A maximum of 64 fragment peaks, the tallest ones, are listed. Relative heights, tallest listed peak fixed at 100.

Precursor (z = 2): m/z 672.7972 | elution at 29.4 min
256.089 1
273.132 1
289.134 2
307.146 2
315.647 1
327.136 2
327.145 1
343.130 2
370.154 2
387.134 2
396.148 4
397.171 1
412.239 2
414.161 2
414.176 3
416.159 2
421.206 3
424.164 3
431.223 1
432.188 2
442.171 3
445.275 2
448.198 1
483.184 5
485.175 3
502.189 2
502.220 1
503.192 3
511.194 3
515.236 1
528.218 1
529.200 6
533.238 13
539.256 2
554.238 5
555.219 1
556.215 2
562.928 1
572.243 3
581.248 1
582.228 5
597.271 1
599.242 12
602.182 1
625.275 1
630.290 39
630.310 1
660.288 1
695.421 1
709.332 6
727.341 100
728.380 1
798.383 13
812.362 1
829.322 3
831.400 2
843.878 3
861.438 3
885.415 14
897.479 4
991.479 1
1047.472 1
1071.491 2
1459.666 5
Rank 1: DGTWSAPPPEC[+57.0215]K [99%]
Modified residues: carbamidomethylation on C11
Elemental formula: C58H85N15O20S
Precursor mass error: -1.3 ppm
Intensity explained: 65%
Bonds covered: 7 of 11
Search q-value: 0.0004
Measured neutral mass: 1343.580 Da
Fragment assignments:
256.089 1 ?
273.132 1 ?
289.134 2 y2-H2O
307.146 2 y2
315.647 1 ?
327.136 2 ?
327.145 1 ?
343.130 2 ?
370.154 2 ?
387.134 2 internal-PEC[+57.0215]
396.148 4 ?
397.171 1 ?
412.239 2 ?
414.161 2 ?
414.176 3 ?
416.159 2 ?
421.206 3 internal-PPPE
424.164 3 ?
431.223 1 ?
432.188 2 internal-GTWS
442.171 3 b4-H2O
445.275 2 ?
448.198 1 ?
483.184 5 ?
485.175 3 ?
502.189 2 ?
502.220 1 ?
503.192 3 ?
511.194 3 ?
515.236 1 ?
528.218 1 ?
529.200 6 b5-H2O
533.238 13 y4
539.256 2 ?
554.238 5 ?
555.219 1 ?
556.215 2 ?
562.928 1 ?
572.243 3 ?
581.248 1 ?
582.228 5 ?
597.271 1 ?
599.242 12 ?
602.182 1 ?
625.275 1 ?
630.290 39 y5
630.310 1 ?
660.288 1 ?
695.421 1 ?
709.332 6 y6-H2O
727.341 100 y6
728.380 1 ?
798.383 13 y7
812.362 1 b8
829.322 3 ?
831.400 2 ?
843.878 3 ?
861.438 3 ?
885.415 14 y8
897.479 4 ?
991.479 1 ?
1047.472 1 ?
1071.491 2 y9
1459.666 5 ?
Looks chimeric with: LSTHHNLGMESDHLNALK (3+, m/z 673.00): y4 445.275, y6 695.421, y8 897.479, b9 991.479

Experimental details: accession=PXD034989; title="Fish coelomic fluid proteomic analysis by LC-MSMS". Digested with trypsin. The instrument was timsTOF Pro.